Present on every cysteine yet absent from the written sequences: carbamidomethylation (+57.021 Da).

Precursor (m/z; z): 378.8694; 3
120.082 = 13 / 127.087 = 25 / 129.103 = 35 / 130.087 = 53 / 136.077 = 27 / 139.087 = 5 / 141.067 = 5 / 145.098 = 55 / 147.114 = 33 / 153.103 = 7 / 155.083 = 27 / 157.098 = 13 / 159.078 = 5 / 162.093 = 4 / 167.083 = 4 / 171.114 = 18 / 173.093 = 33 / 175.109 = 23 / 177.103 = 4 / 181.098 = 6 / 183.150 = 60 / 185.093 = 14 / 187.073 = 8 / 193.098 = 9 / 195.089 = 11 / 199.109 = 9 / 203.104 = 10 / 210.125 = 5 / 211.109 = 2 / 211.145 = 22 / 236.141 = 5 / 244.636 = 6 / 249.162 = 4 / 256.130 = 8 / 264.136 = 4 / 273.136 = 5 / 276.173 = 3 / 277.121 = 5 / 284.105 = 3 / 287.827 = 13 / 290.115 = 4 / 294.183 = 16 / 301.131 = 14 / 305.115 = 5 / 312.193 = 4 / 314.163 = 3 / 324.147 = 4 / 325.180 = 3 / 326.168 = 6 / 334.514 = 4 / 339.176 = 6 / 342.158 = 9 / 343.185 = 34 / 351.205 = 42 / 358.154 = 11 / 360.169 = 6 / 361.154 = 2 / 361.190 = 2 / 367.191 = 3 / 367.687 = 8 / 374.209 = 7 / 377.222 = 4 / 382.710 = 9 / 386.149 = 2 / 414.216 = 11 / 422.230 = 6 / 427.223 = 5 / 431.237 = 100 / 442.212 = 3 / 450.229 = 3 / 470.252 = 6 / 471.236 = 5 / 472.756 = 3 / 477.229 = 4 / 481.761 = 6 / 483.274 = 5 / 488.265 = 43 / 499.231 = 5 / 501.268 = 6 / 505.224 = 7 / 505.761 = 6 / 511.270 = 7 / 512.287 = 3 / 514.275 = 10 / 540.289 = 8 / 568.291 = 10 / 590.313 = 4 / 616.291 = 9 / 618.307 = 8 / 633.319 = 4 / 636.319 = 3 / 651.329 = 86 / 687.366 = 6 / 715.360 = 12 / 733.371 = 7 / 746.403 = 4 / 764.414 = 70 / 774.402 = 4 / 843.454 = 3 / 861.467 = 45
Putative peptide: ATTPLYHGFK - 0.99
Mods: none
Chemical formula: C54H79N13O14
Calculated monoisotopic mass: 1133.5869 Da
Bonds covered: 8 of 9
Residues the ladder does not order: A1-T2
Fragment annotation: 120.082: imm(F), 129.103: y1-H2O, 130.087: y1-NH3, 136.077: imm(Y), 145.098: a2, 147.114: y1, 155.083: b2-H2O, 171.114: internal TP-CO, 173.093: b2, 175.109: internal TT-CO, 181.098: internal TP-H2O, 183.150: internal PL-CO, 185.093: internal TT-H2O, 195.089: internal HG, 199.109: internal TP, 203.104: internal TT, 211.145: internal PL, 244.636: y4(2+), 256.130: b3-H2O, 273.136: internal YH-CO, 276.173: y2-H2O, 287.827: y7(3+), 294.183: y2, 301.131: internal YH, 312.193: internal TPL, 326.168: y5(2+), 342.158: internal HGF, 351.205: y3, 358.154: internal YHG, 374.209: internal PLY, 382.710: y6(2+), 414.216: internal LYH, 431.237: y7(2+), 470.252: y4-H2O, 471.236: y4-NH3, 472.756: y8-H2O(2+), 481.761: y8(2+), 488.265: y4, 505.224: internal YHGF, 511.270: internal PLYH, 568.291: internal PLYHG, 651.329: y5, 715.360: internal PLYHGF, 764.414: y6, 861.467: y7

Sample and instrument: The sample was digested using trypsin. Acquisition: HCD on Orbitrap Exploris 480.